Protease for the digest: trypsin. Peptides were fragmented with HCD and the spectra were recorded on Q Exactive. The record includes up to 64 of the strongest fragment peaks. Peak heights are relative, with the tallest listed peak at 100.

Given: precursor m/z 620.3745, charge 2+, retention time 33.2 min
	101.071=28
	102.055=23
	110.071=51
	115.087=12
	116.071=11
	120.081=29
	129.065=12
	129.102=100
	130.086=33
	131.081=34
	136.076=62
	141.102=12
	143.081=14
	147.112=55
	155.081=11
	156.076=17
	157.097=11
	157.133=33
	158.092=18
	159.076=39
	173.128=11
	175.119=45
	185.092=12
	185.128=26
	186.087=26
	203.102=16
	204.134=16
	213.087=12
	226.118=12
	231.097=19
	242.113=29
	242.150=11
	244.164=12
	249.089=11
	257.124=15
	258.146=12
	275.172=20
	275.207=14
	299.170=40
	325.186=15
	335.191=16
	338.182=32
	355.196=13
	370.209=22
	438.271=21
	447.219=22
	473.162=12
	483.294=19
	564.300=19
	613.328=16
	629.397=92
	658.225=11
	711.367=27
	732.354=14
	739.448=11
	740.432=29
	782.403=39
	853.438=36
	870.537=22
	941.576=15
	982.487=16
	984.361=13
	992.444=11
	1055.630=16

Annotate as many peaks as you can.
y1 +K = 147.11 | y2 +K = 275.21 | y6 = 629.40 | y8 +LQ = 870.54 | y9 +A = 941.58 | y10 +N = 1055.63 | b2 +LA = 185.13 | b3 +N = 299.17 | b4 +A = 370.21 | b5 +L = 483.29 | y1-H2O = 129.10 | y1-NH3 = 130.09 | y7-H2O = 739.45 | y7-NH3 = 740.43 | a2 = 157.13 | internal PGS = 242.11 | internal ANA = 257.12 | internal GSI = 258.15 | internal PGSI = 355.20 | immonium Q = 101.07

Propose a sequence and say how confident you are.
#1 LANALQPGSIKK (secure, 99%)

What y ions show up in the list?
y1, y2, y6, y8, y9 and y10.